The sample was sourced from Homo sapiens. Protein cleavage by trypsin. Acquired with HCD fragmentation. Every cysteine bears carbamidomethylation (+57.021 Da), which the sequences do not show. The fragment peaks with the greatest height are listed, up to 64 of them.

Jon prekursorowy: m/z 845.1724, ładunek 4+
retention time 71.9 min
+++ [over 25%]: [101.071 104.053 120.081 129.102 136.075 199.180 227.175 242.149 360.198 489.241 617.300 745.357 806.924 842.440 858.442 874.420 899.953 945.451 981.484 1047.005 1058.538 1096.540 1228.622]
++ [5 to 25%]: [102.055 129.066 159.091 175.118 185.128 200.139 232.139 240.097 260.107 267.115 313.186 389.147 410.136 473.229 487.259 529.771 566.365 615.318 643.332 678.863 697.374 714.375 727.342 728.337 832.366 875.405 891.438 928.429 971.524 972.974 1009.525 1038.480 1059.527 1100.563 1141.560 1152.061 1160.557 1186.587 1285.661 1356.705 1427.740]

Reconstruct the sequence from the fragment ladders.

Precursor m/z 845.1724, charge 4+, neutral mass 3376.660 Da.

Beginning at water plus a proton (19.018), read the y ions from the C-terminus:
y1 175.118: +156.100 = R
y2 232.139: +57.021 = G
y3 360.198: +128.059 = Q
y4 489.241: +129.043 = E
y5 617.300: +128.059 = Q
y6 745.357: +128.057 = Q
y7 858.442: +113.085 = L/I
y8 971.524: +113.082 = L/I
y9 1100.563: +129.039 = E
y10 1228.622: +128.059 = Q
y11 1356.705: +128.083 = K
y12 1427.740: +71.035 = A
From the final y ion to the full peptide (MH+): 1949.93 = unidentified residues

b series, N-terminal end first, starting from the mass of a proton (1.007):
b2 227.175: +226.168 = a gap consistent with L/I + L/I
b4 487.259: +260.084 = a gap that fits E + M (order open)
b5 615.318: +128.059 = Q
b7 874.420: +259.102 = a gap that fits C(+57.02) + V, or M + Q (order open)
b8 945.451: +71.031 = A
b9 1058.538: +113.087 = L/I
b10 1186.587: +128.049 = Q
b11 1285.661: +99.074 = V

From b 1285.661, y 1427.740 and the neutral mass: 665.27 = unidentified residues

Reading, N- to C-terminus: (226.168 Da)(260.084 Da)Q(259.102 Da)ALQV(665.27 Da)AKQELLQQEQGR (unresolved stretches are given as masses). Mass does not tell L from I, so L stands for either.

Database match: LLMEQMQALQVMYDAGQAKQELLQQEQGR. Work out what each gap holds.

226.168: LL, 226.168 by calculation
260.084: ME, 260.083 by calculation
259.102: MQ, 259.099 by calculation
665.27: MYDAGQ, 665.248 by calculation
Calculated mass 3376.658 Da; observed 3376.660 Da.

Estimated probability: 99%
Peaks accounted for:
ion	m/z
y17 2+	981.484
y18 2+	1047.005
y15 2+	842.440
y16 2+	899.953
b8	945.451
y6	745.357
y5	617.300
y19 2+	1096.540
imm. Q	101.071
imm. M	104.053
imm. Y	136.075
b2	227.175
a2	199.180
y7	858.442
y14 2+	806.924
y4	489.241
y3	360.198
internal LQ	242.149
y10	1228.622
b9	1058.538
b7	874.420
y9	1100.563
y2	232.139
y20-NH3 2+	1152.061
b10	1186.587
b5	615.318
y8	971.524
internal QAL	313.186
y17-NH3 2+	972.974
b6-H2O	728.337
y1	175.118
y16-NH3 2+	891.438
internal AK	200.139
imm. E	102.055
y20 2+	1160.557
internal AL	185.128
b8-NH3	928.429
internal AG	129.066
y12 2+	714.375
y12	1427.740
y18-NH3 2+	1038.480
internal MEQ	389.147
b11	1285.661
y11	1356.705
y6-H2O	727.342
y11 2+	678.863
b4	487.259
internal MYD	410.136
internal QM	260.107